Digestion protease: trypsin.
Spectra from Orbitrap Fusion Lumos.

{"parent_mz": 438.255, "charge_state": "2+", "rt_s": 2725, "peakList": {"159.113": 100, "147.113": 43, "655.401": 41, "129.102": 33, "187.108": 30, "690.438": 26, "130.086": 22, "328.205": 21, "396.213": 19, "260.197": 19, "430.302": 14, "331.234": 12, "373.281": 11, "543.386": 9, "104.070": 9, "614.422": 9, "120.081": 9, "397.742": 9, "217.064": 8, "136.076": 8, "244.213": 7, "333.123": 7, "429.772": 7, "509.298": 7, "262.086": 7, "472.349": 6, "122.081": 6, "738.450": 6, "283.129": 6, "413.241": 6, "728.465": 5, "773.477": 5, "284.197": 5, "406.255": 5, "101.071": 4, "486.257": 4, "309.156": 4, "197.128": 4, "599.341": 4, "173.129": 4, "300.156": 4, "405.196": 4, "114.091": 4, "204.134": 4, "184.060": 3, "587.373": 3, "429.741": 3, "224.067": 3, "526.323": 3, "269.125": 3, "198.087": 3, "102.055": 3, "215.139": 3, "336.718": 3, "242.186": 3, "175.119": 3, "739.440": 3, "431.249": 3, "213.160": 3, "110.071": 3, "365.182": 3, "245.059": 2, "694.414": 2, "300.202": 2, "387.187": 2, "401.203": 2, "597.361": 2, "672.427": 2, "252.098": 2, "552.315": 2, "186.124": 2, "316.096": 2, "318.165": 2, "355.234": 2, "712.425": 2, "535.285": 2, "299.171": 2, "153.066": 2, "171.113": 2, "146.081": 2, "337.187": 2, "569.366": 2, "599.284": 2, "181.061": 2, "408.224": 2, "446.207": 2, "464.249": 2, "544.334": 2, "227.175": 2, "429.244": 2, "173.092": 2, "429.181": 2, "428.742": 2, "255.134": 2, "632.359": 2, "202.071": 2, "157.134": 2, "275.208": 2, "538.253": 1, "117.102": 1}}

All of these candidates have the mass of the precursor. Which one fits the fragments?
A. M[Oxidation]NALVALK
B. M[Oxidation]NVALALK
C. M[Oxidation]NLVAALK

(A)
Ion types: b and y; matched: 10 for A, 6 for B and 6 for C.

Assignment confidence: confident
Labelled peaks:
129.102 y1-H2O
130.086 y1-NH3
147.113 y1
198.087 b2-CH4SO
242.186 y2-H2O
245.059 b2-NH3
260.197 y2
262.086 b2
269.125 b3-CH4SO
284.197 internal ALV
299.171 internal NAL
316.096 b3-NH3
331.234 y3
333.123 b3
355.234 internal ALVA
406.255 p-CH4SO 2+
429.181 b4-NH3
429.741 p-NH3 2+
430.302 y4
446.207 b4
543.386 y5
552.315 b6-CH4SO
599.284 b6-NH3
614.422 y6
728.465 y7